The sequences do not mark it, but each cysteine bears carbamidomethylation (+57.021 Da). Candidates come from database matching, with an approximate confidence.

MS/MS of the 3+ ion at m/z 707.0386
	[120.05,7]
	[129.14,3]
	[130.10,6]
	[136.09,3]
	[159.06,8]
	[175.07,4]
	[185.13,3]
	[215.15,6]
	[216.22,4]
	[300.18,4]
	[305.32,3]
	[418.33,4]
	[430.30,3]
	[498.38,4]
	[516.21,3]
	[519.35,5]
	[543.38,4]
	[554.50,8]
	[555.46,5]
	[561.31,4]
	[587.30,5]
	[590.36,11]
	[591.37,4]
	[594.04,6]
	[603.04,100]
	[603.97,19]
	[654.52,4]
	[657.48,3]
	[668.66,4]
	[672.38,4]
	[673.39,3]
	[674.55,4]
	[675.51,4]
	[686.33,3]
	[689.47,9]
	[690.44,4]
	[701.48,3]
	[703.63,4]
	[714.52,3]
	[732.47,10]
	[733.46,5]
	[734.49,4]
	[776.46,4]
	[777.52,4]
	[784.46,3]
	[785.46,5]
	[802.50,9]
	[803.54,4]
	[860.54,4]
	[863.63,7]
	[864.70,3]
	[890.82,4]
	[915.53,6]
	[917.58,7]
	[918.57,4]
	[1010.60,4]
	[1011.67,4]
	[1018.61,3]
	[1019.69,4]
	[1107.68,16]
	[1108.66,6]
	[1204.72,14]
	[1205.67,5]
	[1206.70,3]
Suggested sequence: LQSSSDALLPPFSSVASLSGR
Reliability: 99%
Competing matches: none found
PTMs: none
Monoisotopic mass: 2118.0957 Da
Precursor error: -0.8 ppm
Explained intensity: 53%
Cleavages seen: 9 of 20
Organism: Toxoplasma gondii
Precursor neutral mass: 2118.094 Da
Residues the ladder does not order: L1-L8, S17-R21
Peak labels:
y5	519.35
y11^2	554.50
y6	590.36
y6 M+1	591.37
y12^2	603.04
y7	689.47
y7 M+1	690.44
y8	776.46
b8-18	784.46
b8-17	785.46
b8	802.50
b8 M+1	803.54
y9	863.63
y9 M+1	864.70
b9	915.53
y10	1010.60
y11	1107.68
y11 M+1	1108.66
y12	1204.72
y12 M+1	1205.67

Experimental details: The origin of the sample is Toxoplasma gondii. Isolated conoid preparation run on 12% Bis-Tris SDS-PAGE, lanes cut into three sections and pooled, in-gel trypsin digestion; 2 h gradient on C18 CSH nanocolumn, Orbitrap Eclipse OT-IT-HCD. The digesting enzyme was trypsin. The mass spectrometer used for acquisition was Orbitrap Eclipse. Fragments were measured at unit resolution, so match them within 0.5 m/z.